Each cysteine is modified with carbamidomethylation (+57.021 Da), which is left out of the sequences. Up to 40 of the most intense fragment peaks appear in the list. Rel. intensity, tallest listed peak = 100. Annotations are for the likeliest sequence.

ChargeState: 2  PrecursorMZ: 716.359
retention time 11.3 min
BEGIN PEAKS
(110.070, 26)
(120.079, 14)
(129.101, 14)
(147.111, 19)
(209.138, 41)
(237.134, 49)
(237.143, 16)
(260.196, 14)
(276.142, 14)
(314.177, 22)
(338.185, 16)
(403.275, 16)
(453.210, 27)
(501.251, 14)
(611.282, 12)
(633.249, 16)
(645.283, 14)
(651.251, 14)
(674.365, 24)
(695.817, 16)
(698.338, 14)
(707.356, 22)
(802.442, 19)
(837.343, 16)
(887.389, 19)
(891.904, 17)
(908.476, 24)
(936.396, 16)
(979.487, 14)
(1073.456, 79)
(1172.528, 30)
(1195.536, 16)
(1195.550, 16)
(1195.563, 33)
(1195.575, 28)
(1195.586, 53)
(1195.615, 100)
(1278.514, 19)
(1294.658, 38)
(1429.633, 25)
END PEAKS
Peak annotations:
ion	m/z
y(1)+	147.11
y(2)+	260.20
y(6)+	674.37
y(8)+	908.48
y(11)+	1195.59
y(12)+	1294.66
b(2)+	237.13
b(3)+	338.19
b(4)+	453.21
b(6)+	611.28
b(8)+	887.39
b(10)+	1073.46
b(11)+	1172.53
y(1)-H2O+	129.10
a(2)+	209.14
precursor-H2O++	707.36
immonium H	110.07
immonium F	120.08
Best match: HVTDASFEADVLK - almost certain
PTMs: none
Share of listed intensity explained: 52%

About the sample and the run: Sample: Pseudomonas syringae. Sample conditions: material: culture supernatant (secretome); medium: hrp-inducing minimal medium (HIM). Peptides were generated by digestion with trypsin. The instrument in this experiment was TripleTOF 5600.